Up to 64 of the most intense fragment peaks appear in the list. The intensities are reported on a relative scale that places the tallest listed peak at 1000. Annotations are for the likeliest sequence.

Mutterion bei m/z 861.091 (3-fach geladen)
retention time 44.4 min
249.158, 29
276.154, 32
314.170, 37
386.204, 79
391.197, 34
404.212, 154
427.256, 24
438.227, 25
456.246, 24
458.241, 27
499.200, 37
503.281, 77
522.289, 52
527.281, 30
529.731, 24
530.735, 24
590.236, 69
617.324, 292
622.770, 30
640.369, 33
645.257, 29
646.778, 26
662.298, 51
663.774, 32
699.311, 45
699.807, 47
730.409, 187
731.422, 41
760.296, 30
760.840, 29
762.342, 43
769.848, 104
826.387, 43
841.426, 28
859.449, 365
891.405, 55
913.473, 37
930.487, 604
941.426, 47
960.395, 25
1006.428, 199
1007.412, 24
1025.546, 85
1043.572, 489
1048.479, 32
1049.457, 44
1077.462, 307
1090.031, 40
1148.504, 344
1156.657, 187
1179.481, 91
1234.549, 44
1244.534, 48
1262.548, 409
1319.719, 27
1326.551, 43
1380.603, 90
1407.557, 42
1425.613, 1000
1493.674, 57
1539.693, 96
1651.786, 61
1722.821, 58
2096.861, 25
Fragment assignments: 276.154: y2 +EK, 404.212: y3 +Q, 503.281: y4 +V, 617.324: y5 +N, 730.409: y6 +I, 859.449: y7 +E, 930.487: y8 +A, 1043.572: y9 +L, 522.289: y9^2+, 1156.657: y10 +L, 1319.719: y11 +Y, 458.241: b5, 662.298: b7 +GM(ox), 891.405: b9 +TQ, 1006.428: b10 +D, 1077.462: b11 +A, 1148.504: b12 +A, 1262.548: b13 +N, 1425.613: b14 +Y, 1651.786: b16 +LL, 1722.821: b17 +A, 386.204: y3-18, 913.473: y8-17, 1244.534: b13-18, 1234.549: a13, 314.170: LAE internal, 391.197: NYL internal, 427.256: LLAE internal, 456.246: EINV internal
Best candidate: VFGPGGM(ox)TQDAANYLLAEINVQEK
Est. probability: 99%
Could also be: none
Modified residues: oxidation on M7; Formula: C113H177N29O38S; Theoretical neutral mass: 2580.2530 Da; Share of listed intensity explained: 77%; Bonds covered: 16 of 23; Taxon: Caulobacter vibrioides

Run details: The sample was sourced from Caulobacter vibrioides NA1000. Sample details: strain: NA1000; material: whole cells. The proteins were cleaved with trypsin. What were the spectra measured on? timsTOF Pro.